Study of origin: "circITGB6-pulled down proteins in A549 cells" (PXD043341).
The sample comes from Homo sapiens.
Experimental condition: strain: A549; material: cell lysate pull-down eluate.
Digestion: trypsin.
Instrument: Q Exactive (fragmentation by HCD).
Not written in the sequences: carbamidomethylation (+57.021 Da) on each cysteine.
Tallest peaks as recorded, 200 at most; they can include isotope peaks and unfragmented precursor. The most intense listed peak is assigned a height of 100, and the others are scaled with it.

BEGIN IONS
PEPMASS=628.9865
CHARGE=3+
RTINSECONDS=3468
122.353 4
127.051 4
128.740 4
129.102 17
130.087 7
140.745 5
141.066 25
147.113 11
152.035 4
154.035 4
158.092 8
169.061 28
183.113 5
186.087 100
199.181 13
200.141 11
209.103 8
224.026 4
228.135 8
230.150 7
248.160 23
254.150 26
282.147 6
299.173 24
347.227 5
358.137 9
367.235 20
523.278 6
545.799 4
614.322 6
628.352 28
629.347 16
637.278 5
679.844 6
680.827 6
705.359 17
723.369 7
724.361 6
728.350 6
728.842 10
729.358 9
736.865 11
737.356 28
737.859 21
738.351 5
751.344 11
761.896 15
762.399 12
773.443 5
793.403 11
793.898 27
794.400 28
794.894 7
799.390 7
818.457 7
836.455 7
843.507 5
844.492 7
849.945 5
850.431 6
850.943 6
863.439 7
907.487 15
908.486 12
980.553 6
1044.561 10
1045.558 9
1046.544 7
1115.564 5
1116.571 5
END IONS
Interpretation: ANLLN(deam)NEAHAITM(ox)QVTK
Reliability: 0.75
Close rivals: ANLLNN(deam)EAHAITM(ox)QVTK, 0.15
These differ only in where the modification sits.
Source protein: ATP-dependent DNA helicase Q1 (RECQL, P46063)
Measured neutral mass: 1883.938 Da
Fragment ions under the best match: b2 186.087, y13²⁺ 737.356, b2-NH3 169.061, y14²⁺+i 794.400, y14²⁺ 793.898, b3 299.173, y2 248.160, y13²⁺+i 737.859, y1-H2O 129.102, y6-H2O 705.359, y14-CH4SO²⁺ 761.896, y8 907.487, y8+i 908.486, y14-CH4SO²⁺+i 762.399, y1 147.113, NL-CO internal 200.141, y9 1044.561, y13-NH3²⁺ 728.842, y9+i 1045.558, NL internal 228.135, a2 158.092, AH internal 209.103, y7-H2O 818.457, y6 723.369, y1-NH3 130.087, y2-H2O 230.150, y7 836.455, y14²⁺+2i 794.894, y13-H2O²⁺ 728.350, y15²⁺ 850.431, y9-CH4SO 980.553, b3-NH3 282.147, y12²⁺ 679.844, y3 347.227